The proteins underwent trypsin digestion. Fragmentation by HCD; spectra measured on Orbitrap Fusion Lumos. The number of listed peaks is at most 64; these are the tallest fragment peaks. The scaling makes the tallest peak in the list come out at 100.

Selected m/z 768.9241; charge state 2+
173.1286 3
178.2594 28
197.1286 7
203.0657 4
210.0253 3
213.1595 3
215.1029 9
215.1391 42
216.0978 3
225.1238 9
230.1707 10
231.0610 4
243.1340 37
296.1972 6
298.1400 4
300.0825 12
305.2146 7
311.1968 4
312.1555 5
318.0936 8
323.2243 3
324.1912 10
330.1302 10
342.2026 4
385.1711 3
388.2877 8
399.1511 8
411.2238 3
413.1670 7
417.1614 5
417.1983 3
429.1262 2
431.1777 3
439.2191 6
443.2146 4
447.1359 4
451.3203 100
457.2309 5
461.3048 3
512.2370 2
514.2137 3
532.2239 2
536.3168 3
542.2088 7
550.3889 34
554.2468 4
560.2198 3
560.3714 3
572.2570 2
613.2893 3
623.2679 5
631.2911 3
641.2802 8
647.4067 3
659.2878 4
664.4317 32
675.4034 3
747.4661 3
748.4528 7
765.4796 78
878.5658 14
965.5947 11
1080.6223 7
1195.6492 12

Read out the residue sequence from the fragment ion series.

Given a precursor m/z of 768.9241 and a charge of 2+, the neutral mass equals 1535.834 Da.

y series, C-terminal end first, starting from the mass of water plus a proton (19.018):
y1 451.3203: +432.3025 = K(+304.21)
y2 550.3889: +99.0686 = V
y3 664.4317: +114.0428 = N
y4 765.4796: +101.0479 = T
y5 878.5658: +113.0862 = L/I
y6 965.5947: +87.0289 = S
y7 1080.6223: +115.0276 = D
y8 1195.6492: +115.0269 = D
Beyond the last y ion, up to the whole peptide (MH+): 341.19 = an unassigned stretch

b ladder, starting at 1.007 for a proton, read from the N-terminus:
b2 243.1340: +242.1267 = maybe E + L/I; order not shown
b3 342.2026: +99.0686 = V
b4 457.2309: +115.0283 = D
b5 572.2570: +115.0261 = D
b6 659.2878: +87.0308 = S

That gives [gap 242.1267]VDDSLTNVK(+304.21); these steps do not settle the rest. I and L are not distinguished.

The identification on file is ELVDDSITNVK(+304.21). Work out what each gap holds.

242.1267 = EL (calculated 242.127)
Its calculated mass is 1535.837 Da, and the precursor gives 1535.834.

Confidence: high, 99%
Explained peaks: 451.3203 is y1 +K(+304.21), 550.3889 is y2 +V, 664.4317 is y3 +N, 765.4796 is y4 +T, 878.5658 is y5 +I, 965.5947 is y6 +S, 1080.6223 is y7 +D, 1195.6492 is y8 +D, 243.1340 is b2 +EL, 342.2026 is b3 +V, 457.2309 is b4 +D, 572.2570 is b5 +D, 659.2878 is b6 +S, 647.4067 is y3-17, 747.4661 is y4-18, 748.4528 is y4-17, 225.1238 is b2-18, 324.1912 is b3-18, 439.2191 is b4-18, 554.2468 is b5-18, 641.2802 is b6-18, 215.1391 is a2, 631.2911 is a6, 203.0657 is int DS, 213.1595 is int LV, 215.1029 is int VD, 216.0978 is int TN, 231.0610 is int DD, 300.0825 is int DDS-18, 318.0936 is int DDS, 330.1302 is int VDD, 417.1614 is int VDDS, 417.1983 is int DSIT, 431.1777 is int DDSI, 443.2146 is int LVDD, 305.2146 is whole tag